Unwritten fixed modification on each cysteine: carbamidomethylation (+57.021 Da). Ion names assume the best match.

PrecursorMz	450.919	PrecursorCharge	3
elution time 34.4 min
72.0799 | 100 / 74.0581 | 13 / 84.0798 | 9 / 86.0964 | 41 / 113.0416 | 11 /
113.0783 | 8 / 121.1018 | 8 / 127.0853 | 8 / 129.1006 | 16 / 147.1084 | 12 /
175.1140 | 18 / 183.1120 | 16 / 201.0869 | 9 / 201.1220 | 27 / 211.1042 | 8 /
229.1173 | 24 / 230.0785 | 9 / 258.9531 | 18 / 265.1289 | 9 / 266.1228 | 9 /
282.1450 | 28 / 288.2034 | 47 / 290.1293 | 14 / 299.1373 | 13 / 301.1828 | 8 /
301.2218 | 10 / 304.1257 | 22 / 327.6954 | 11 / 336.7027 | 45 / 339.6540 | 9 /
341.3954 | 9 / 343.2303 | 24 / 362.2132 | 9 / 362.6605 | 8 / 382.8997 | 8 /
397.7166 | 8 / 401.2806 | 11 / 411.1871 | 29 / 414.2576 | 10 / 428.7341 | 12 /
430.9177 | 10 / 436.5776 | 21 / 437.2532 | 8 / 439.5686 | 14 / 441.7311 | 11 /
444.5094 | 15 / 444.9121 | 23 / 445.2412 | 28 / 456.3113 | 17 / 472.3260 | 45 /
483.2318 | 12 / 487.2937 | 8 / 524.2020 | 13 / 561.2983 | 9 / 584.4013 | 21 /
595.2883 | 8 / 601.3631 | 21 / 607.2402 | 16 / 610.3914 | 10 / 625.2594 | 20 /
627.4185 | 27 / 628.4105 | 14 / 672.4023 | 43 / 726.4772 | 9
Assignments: 147.1084 -> y(1) +K | 74.0581 -> y(1)(2+) | 343.2303 -> y(3) +PV | 456.3113 -> y(4) +I | 627.4185 -> y(5) +K(carb) | 726.4772 -> y(6) +V | 266.1228 -> b(3) +AHG | 524.2020 -> b(5) +EE | 625.2594 -> b(6) +T | 362.6605 -> b(7)(2+) +V | 129.1006 -> y(1)-18 | 610.3914 -> y(5)-17 | 607.2402 -> b(6)-18 | 304.1257 -> b(6)-18(2+) | 444.9121 -> precursor-18(3+) | 445.2412 -> precursor-17(3+) | 72.0799 -> Imm-V | 84.0798 -> Imm-K-17 | 86.0964 -> Imm-L/I
Ranking: {"AHGEETVK(carb)IPVK": "90%"}
Mods: carbamylation on K8; Formula: C59H99N17O19; Backbone bonds with an ion: 7 of 11; Source protein: Late embryogenesis abundant protein Lea14-A (L484_020339, W9RF40)

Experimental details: This sample is of Morus alba origin. Digestion protease: trypsin. Instrument = 6550 iFunnel Q-TOF LC/MS; fragmentation = CID.